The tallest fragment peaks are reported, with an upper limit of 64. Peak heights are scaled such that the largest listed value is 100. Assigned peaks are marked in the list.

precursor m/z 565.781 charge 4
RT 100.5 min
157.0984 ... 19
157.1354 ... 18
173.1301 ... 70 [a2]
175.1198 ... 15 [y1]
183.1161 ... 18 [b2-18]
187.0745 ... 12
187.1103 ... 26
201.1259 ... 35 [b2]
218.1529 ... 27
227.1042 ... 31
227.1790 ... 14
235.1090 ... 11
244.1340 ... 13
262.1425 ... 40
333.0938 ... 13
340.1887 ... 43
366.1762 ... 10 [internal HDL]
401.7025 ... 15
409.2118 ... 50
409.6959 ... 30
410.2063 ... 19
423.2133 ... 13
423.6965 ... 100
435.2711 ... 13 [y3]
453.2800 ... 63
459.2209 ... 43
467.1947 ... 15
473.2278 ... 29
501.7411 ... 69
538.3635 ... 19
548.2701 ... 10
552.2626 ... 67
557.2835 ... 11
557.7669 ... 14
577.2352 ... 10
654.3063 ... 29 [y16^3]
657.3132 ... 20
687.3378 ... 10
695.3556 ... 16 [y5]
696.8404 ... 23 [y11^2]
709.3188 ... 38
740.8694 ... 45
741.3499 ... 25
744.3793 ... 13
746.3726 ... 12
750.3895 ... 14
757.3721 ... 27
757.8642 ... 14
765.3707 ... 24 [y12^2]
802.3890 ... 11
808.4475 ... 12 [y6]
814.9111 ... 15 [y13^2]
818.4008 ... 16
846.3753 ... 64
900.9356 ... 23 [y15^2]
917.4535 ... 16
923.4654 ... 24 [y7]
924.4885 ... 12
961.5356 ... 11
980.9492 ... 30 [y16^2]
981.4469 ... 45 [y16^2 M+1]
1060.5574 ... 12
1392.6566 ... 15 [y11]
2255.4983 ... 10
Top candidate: VTVC[Carbamidomethyl]GDVHGQFHDLMELFR
Certainty: 0.99
Molecular formula: C99H150N28O29S2 | Calculated mass: 2259.0565 Da | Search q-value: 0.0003 | Neutral mass: 2259.095 Da | Specificity: one end was not made by the enzyme

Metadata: The sample was prepared from Homo sapiens. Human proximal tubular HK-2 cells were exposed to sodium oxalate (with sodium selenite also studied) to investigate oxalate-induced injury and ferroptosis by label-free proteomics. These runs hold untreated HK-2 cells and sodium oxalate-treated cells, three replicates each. The peptides come from proteins digested with trypsin. Spectra from Q Exactive, fragmentation method HCD.